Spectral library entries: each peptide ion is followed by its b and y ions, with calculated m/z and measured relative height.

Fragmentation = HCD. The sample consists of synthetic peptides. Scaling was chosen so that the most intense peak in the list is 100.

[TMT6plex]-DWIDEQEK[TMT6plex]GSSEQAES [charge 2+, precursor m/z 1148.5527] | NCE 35
345.1971 100 b1
434.1881 1 y4
531.2765 44 b2
644.3605 21 b3
751.8982 13 b8++
759.3875 68 b4
780.4089 10 b9++
823.9249 8 b10++
867.4410 7 b11++
888.4301 15 b5
931.9623 19 b12++
995.9916 22 b13++
1016.4886 10 b6
1031.5101 10 b14++
1096.0314 11 b15++
1145.5312 11 b7
1151.5742 9 y9
1280.6167 3 y10
1408.6753 2 y11
1502.7892 1 b8
1537.7179 6 y12
1652.7449 4 y13
1765.8290 1 y14
1951.9082 2 y15

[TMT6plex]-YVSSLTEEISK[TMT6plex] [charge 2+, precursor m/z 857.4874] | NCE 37
376.2757 100 y1
393.2336 98 b1
463.3078 59 y2
492.3019 53 b2
576.3918 29 y3
579.3340 28 b3
666.3660 44 b4
705.4344 21 y4
779.4501 31 b5
834.4770 28 y5
880.4977 20 b6
935.5247 32 y6
1009.5403 26 b7
1048.6088 9 y7
1135.6407 9 y8
1138.5829 38 b8
1222.6729 29 y9
1251.6670 17 b9
1321.7412 16 y10

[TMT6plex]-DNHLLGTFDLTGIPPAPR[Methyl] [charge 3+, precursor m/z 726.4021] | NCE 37
189.1346 13 y1
227.6423 8 y4++
276.1686 21 y5++
286.1874 6 y2
298.6531 52 b3++
345.1971 6 b1
355.1952 42 b4++
357.2245 3 y3
411.7372 18 b5++
440.2479 18 b6++
454.2773 22 y4
459.2401 12 b2
490.7718 11 b7++
551.3300 100 y5
564.3060 2 b8++
596.2990 54 b3
621.8195 70 b9++
678.3695 6 y13++
709.3831 27 b4
721.4355 30 y7
728.8853 2 b11++
757.3961 5 b12++
822.4671 42 b5
879.4886 5 b6
935.5673 9 y9
980.5363 4 b7
1050.5942 7 y10
1197.6626 4 y11
1242.6316 5 b9
1298.7103 3 y12
1355.7157 4 b10
1513.7848 3 b12

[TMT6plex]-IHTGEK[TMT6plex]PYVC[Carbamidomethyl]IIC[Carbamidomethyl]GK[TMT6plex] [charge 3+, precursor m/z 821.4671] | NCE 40
343.2543 86 b1
376.2757 100 y1
433.2972 55 y2
480.3132 33 b2
562.8450 27 b6++
581.3608 10 b3
593.3278 90 y3
638.3823 8 b4
692.9031 29 b8++
706.4119 53 y4
742.4373 19 b9++
767.4249 36 b5
819.4960 18 y5
822.4526 57 b10++
848.4882 11 y10++
878.9946 8 b11++
941.5202 14 y12++
979.5266 38 y6
992.0440 6 y13++
1060.5735 12 y14++
1078.5951 14 y7
1124.6829 6 b6
1241.6583 6 y8
1338.7112 34 y9